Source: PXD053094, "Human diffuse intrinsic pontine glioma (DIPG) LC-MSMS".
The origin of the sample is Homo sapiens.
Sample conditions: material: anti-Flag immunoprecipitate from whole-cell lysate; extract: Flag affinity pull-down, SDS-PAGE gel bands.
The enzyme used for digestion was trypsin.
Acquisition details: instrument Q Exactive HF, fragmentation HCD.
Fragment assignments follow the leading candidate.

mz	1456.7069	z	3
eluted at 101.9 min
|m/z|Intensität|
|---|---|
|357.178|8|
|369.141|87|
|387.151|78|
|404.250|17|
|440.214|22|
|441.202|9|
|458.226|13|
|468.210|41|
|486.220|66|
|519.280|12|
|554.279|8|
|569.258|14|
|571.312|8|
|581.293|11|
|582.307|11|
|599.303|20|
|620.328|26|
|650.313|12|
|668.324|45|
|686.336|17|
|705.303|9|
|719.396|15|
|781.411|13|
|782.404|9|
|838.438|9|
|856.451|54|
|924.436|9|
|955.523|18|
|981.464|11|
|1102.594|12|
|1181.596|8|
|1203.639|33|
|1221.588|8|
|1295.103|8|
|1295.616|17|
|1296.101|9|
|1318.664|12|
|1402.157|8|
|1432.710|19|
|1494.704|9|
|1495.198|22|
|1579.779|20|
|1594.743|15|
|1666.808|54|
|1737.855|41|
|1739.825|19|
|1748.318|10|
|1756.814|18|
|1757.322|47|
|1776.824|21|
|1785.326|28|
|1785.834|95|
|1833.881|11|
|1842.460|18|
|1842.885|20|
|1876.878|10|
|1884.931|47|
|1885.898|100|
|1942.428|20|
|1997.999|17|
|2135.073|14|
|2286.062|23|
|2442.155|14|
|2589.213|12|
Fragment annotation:
404.250  y4+
519.280  y5+ +D
620.328  y6+ +T
719.396  y7+ +V
955.523  y9+ +VH
1102.594  y10+ +F
1203.639  y11+ +T
1318.664  y12+ +D
1432.710  y13+ +N
1579.779  y14+ +F
1666.808  y15+ +S
1737.855  y16+ +A
1884.931  y17+ +F
1997.999  y18+ +I
2135.073  y19+ +H
2286.062  y20+ +C(triox)
2442.155  y22+ +GV
1221.588  y22++
2589.213  y23+ +F
1295.103  y23++
1494.704  y27++
1594.743  y29++ +AE
1785.326  y33++
387.151  b3+ +EEQ
486.220  b4+ +V
599.303  b5+ +I
686.336  b6+ +S
856.451  b8+ +LG
1756.814  b32++
1776.824  y33-NH3++
1876.878  y35-NH3++
369.141  b3-H2O+
468.210  b4-H2O+
581.293  b5-H2O+
668.324  b6-H2O+
781.411  b7-H2O+
782.404  b7-NH3+
838.438  b8-H2O+
1748.318  b32-NH3++
458.226  a4+
571.312  a5+
357.178  internal-EQV
1295.616  y23++ isotope
1495.198  y27++ isotope
1757.322  b32++ isotope
1785.834  y33++ isotope
Best candidate: EEQVISLGPQVAEGENVFGVC(triox)HIFASFNDTFVHVTDLSGK
Probability correct: 90%
Not ruled out: none in contention
Modifications: trioxidation on C21 | Formula: C193H291N49O65S | Precursor error: +6.8 ppm | Share of listed intensity explained: 79% | Observed mass: 4367.099 Da | Order not fixed by the main ion series: E1-Q3, P9-V11, A12-E13, G14-V17, G19-V20, L37-K40